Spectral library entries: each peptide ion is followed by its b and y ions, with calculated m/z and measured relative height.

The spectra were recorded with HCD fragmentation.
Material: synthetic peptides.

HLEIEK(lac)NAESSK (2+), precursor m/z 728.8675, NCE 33
```
147.113 999 (y1)
234.145 122 (y2)
251.150 948 (b2)
321.177 158 (y3)
380.193 189 (b3)
411.721 59 (b6++)
468.743 43 (b7++)
493.277 117 (b4)
504.261 65 (b8++)
521.257 103 (y5)
622.320 101 (b5)
635.299 134 (y6)
822.436 84 (b6)
835.416 188 (y7)
936.479 131 (b7)
964.458 271 (y8)
1007.516 76 (b8)
1077.542 206 (y9)
1136.558 111 (b9)
1206.585 766 (y10)
1223.590 60 (b10)
1310.622 221 (b11)
1319.669 337 (y11)
```

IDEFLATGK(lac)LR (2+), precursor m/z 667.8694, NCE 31
```
175.119 241 (y1)
229.118 423 (b2)
358.161 398 (b3)
488.319 45 (y3)
505.229 219 (b4)
545.341 322 (y4)
618.313 57 (b5)
646.388 465 (y5)
689.350 14 (b6)
717.425 999 (y6)
830.509 552 (y7)
977.578 229 (y8)
1106.620 137 (y9)
1221.647 137 (y10)
```

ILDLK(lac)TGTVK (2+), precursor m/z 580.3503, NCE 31
```
147.113 148 (y1)
227.175 443 (b2)
246.181 80 (y2)
342.202 207 (b3)
347.229 95 (y3)
404.250 125 (y4)
409.753 16 (y7++)
467.266 55 (y8++)
505.298 260 (y5)
523.808 89 (y9++)
705.414 211 (y6)
818.498 102 (y7)
933.525 999 (y8)
1046.609 232 (y9)
```

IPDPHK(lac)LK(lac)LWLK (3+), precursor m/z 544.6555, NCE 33
```
147.113 200 (y1)
211.144 223 (b2)
260.197 176 (y2)
326.171 58 (b3)
380.242 85 (y5++)
446.276 152 (y3)
537.303 55 (b8++)
559.360 122 (y4)
605.371 260 (y8++)
653.898 999 (y9++)
759.476 132 (y5)
759.938 215 (y11++)
872.560 187 (y6)
1072.677 215 (y7)
1209.735 46 (y8)
1306.788 56 (y9)
```

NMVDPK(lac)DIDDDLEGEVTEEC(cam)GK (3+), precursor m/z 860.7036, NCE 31
```
147.113 573 (y1)
204.134 357 (y2)
246.091 999 (b2)
345.159 325 (b3)
364.165 9 (y3)
411.687 137 (y7++)
460.186 222 (b4)
493.208 17 (y4)
493.237 16 (b8++)
557.239 81 (b5)
608.264 54 (b10++)
722.319 82 (b12++)
757.355 256 (b6)
872.382 489 (b7)
951.409 26 (y8)
985.466 551 (b8)
1008.430 124 (y9)
1100.493 22 (b9)
1215.520 47 (b10)
1330.547 234 (b11)
1443.631 57 (b12)
1572.673 11 (b13)
```